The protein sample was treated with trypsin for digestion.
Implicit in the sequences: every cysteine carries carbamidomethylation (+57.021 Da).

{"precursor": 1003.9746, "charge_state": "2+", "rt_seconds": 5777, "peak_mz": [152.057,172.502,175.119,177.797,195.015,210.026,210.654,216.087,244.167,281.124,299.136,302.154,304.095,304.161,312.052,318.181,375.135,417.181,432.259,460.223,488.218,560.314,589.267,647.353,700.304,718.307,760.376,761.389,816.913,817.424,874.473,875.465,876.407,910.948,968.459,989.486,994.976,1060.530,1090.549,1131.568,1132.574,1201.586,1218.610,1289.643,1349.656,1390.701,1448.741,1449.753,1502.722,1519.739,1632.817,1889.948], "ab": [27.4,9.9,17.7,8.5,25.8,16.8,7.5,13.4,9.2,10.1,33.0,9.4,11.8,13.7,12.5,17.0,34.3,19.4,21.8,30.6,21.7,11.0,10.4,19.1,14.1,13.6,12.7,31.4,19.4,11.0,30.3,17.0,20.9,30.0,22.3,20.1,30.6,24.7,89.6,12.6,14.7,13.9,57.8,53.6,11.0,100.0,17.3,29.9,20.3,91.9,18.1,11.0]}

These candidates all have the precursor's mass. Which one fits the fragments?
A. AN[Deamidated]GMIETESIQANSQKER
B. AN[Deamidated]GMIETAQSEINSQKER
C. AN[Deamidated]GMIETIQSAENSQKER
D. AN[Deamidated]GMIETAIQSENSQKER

Candidate B. For the b and y ions, the match counts are 17 for A, 20 for B, 17 for C and 18 for D.

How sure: 99%
Explained peaks: y1 at 175.119 | internal-GMI at 302.154 | internal-N[Deamidated]GM at 304.095 | y2 at 304.161 | b4 at 375.135 | internal-N[Deamidated]GMI at 417.181 | y3 at 432.259 | a5 at 460.223 | b5 at 488.218 | y4 at 560.314 | y5 at 647.353 | b7-H2O at 700.304 | b7 at 718.307 | y13 2+ at 760.376 | y6 at 761.389 | y14 2+ at 816.913 | y7 at 874.473 | y16 2+ at 910.948 | y17 2+ at 968.459 | parent-H2O 2+ at 994.976 | y9 at 1090.549 | y10-NH3 at 1201.586 | y10 at 1218.610 | y11 at 1289.643 | y12 at 1390.701 | y13-NH3 at 1502.722 | y13 at 1519.739 | y14 at 1632.817